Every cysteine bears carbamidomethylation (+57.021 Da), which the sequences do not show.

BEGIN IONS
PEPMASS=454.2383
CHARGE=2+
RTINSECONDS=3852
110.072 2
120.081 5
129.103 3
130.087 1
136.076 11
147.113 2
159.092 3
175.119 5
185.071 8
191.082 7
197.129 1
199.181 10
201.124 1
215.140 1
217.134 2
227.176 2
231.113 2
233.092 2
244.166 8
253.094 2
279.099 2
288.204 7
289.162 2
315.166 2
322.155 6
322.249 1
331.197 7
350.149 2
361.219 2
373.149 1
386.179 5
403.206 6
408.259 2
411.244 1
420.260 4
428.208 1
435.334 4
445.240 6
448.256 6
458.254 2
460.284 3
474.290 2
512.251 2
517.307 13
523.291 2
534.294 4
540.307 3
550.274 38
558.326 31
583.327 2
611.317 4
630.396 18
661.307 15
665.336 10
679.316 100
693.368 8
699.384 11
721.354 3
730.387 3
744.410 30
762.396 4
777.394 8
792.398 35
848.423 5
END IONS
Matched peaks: 129.103 y_1-H2O | 130.087 y_1-NH3 | 136.076 imm(Y) | 147.113 y_1 | 159.092 imm(W) | 244.166 y_2 | 315.166 LNS internal | 322.155 a_2 | 331.197 y_3 | 350.149 b_2 | 428.208 y_4-NH3 | 445.240 y_4 | 540.307 y_5-H2O | 558.326 y_5 | 744.410 y_6
Candidate sequences:
* YWLNSPK [confident, 99%]
Modified residues: none | Chemical formula: C44H62N10O11 | Calculated monoisotopic mass: 906.4600 Da | Explained intensity: 23% | Cleavages seen: 6 of 6 | Species: Toxoplasma gondii | Order not shown by the fragments: none

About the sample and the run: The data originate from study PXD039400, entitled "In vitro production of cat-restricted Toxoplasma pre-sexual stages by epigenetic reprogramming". Organisms in this study: Homo sapiens and Toxoplasma gondii RH. Recorded for this sample: strain: RH AP2XII-1 mAID / AP2XI-2 mAID; material: infected human foreskin fibroblast cells; genotype: AP2XII-1 and AP2XI-2 conditional double knockdown (auxin-inducible degron); treatment: indole-3-acetic acid (AP2 depletion); time: 48 h; medium: DMEM with 10% fetal bovine serum. Protease used: trypsin. The spectra were recorded on Q Exactive HF.